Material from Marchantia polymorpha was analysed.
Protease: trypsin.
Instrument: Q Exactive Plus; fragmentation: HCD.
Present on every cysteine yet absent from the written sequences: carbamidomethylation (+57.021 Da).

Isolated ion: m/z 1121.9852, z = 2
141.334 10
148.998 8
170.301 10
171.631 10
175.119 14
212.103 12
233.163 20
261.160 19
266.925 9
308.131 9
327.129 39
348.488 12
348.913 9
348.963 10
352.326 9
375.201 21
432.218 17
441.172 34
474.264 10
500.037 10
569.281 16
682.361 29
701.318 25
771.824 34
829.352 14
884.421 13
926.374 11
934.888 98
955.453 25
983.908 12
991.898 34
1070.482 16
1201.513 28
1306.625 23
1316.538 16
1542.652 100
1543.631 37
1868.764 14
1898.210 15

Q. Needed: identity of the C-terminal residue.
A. Arginine, written R.

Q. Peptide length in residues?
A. 19 amino acid residues.

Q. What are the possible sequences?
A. IFNPNDPEDMDASDLHQER
ID confidence: 99%

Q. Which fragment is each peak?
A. y1 175.119; internal-NP 212.103; a2 233.163; b2 261.160; internal-PND 327.129; b3 375.201; y3 432.218; internal-NPND 441.172; y4 569.281; y5 682.361; b6 701.318; y13++ 771.824; y14++ 829.352; y7 884.421; y16-NH3++ 926.374; y16++ 934.888; y8 955.453; y17++ 991.898; y9 1070.482; y10 1201.513; y11 1316.538; y13 1542.652; y16 1868.764

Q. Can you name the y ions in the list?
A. y1, y3, y4, y5, y7, y8, y9, y10, y11, y13, y14, y16 and y17.

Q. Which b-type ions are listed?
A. b2, b3 and b6.

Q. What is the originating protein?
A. RIN4 pathogenic type III effector avirulence factor Avr cleavage site domain-containing protein (AXG93_4689s1490, A0A176WMZ1), residues 62 to 80 (other genes whose proteins hold it: 1).